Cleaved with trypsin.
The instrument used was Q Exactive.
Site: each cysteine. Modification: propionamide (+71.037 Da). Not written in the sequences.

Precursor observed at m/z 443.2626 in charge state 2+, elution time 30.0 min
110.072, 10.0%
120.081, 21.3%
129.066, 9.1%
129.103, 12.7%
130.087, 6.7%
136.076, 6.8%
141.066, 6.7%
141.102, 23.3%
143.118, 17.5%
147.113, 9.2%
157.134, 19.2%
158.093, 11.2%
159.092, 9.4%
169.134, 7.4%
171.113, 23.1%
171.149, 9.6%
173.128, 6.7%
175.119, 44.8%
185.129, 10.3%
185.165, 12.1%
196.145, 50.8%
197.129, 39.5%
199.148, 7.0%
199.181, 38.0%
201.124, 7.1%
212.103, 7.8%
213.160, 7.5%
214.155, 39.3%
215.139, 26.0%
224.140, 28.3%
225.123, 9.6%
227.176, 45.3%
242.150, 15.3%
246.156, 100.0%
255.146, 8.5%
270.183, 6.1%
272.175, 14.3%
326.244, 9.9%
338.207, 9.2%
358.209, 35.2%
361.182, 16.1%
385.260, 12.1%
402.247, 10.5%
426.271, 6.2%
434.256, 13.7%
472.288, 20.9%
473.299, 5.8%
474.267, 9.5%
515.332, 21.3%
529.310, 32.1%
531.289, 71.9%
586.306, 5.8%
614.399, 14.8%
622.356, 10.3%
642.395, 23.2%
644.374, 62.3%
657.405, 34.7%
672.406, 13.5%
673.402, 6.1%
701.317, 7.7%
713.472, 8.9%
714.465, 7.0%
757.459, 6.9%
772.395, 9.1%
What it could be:
1. QLIGLDAR 0.75
2. QLLGLDAR 0.25
Leucine and isoleucine cannot be told apart here.
What each peak is, assuming the first: 175.119 is y1, 246.156 is y2, 361.182 is y3, 474.267 is y4, 531.289 is y5, 644.374 is y6, 757.459 is y7, 242.150 is b2, 158.093 is y1-NH3, 224.140 is b2-H2O, 225.123 is b2-NH3, 338.207 is b3-NH3, 622.356 is b6-H2O, 214.155 is a2, 434.256 is prec-H2O^2+